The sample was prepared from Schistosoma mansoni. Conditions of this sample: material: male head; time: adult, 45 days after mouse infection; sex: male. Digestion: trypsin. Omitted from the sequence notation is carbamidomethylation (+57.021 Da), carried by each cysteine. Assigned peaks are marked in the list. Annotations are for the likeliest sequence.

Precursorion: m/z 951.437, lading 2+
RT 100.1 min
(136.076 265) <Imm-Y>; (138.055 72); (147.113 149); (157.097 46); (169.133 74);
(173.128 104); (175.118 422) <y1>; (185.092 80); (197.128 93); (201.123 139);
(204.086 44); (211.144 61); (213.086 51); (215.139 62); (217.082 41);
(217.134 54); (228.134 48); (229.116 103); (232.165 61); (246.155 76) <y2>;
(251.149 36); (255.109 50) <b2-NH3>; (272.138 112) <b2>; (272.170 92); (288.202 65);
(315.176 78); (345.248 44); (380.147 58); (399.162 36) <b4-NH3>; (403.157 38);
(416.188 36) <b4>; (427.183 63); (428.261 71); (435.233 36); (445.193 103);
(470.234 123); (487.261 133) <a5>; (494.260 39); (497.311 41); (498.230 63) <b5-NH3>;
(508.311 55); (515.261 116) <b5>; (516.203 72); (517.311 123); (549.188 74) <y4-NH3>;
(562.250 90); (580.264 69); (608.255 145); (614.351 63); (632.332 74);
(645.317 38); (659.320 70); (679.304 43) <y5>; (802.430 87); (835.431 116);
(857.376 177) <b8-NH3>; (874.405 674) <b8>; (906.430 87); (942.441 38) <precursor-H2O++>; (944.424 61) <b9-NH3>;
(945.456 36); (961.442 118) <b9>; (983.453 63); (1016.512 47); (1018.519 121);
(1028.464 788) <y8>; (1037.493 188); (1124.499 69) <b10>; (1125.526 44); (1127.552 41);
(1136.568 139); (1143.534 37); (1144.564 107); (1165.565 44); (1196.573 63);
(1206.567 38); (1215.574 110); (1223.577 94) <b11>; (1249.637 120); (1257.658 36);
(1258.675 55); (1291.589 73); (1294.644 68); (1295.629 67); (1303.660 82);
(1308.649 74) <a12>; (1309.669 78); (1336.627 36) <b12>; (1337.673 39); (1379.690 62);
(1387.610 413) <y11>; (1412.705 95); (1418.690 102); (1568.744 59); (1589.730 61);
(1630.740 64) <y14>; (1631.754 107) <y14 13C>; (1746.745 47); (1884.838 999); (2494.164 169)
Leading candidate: RDGSVPFDSYVICCAR (99%)
Modified residues: only the fixed ones; Formula: C80H124N24O26S2; Calculated monoisotopic mass: 1900.8560 Da; Bond coverage: 10 of 15; Precursor neutral mass: 1900.859 Da; Stretches of unproven order: R1-D2, G3-S4, P6-D8